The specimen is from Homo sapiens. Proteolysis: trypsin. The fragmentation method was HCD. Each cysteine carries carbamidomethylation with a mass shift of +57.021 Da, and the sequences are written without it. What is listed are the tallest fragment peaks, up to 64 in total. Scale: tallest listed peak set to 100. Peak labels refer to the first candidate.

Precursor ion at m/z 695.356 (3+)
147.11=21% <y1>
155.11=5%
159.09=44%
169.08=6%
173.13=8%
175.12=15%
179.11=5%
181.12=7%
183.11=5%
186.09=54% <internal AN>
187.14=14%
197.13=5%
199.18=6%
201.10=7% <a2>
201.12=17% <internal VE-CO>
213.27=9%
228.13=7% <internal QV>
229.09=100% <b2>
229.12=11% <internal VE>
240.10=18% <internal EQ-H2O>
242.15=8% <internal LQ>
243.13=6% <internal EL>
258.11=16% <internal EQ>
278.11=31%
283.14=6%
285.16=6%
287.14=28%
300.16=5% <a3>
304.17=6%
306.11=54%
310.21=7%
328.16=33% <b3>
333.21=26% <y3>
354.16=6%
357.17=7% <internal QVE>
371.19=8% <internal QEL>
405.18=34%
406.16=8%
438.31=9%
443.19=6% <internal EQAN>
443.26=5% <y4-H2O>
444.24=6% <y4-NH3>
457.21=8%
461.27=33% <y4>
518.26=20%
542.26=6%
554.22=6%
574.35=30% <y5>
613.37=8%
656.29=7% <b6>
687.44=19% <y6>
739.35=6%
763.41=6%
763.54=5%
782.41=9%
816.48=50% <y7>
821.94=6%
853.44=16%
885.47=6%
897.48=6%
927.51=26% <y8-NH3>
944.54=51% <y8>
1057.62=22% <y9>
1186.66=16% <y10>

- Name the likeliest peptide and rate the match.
  #1 (carb)-GQVEQANQELQELIQSVK (0.99)